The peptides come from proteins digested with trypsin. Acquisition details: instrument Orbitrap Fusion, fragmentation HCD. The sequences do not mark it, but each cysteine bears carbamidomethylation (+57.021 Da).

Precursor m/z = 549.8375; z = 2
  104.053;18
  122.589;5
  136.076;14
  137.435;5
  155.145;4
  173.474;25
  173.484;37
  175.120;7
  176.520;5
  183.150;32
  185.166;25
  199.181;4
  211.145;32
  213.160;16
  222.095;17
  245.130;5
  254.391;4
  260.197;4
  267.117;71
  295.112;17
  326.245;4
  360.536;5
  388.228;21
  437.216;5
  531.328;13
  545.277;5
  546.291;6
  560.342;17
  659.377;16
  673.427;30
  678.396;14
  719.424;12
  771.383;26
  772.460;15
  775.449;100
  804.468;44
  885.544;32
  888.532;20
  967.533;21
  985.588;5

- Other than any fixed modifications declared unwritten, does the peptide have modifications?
  No, none to report.

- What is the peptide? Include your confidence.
  LPLPFLATAR
Confidence: high

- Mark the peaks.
  175.120 y1+
531.328 y5+
678.396 y6+
775.449 y7+
388.228 y7++
888.532 y8+
985.588 y9+
211.145 b2+
183.150 a2+
Likely co-fragmented peptide: MYMLSNVLK (2+, m/z 549.79): y2+ 260.197, b2+ 295.112, y5+ 560.342, y6+ 673.427, y7+ 804.468, y8+ 967.533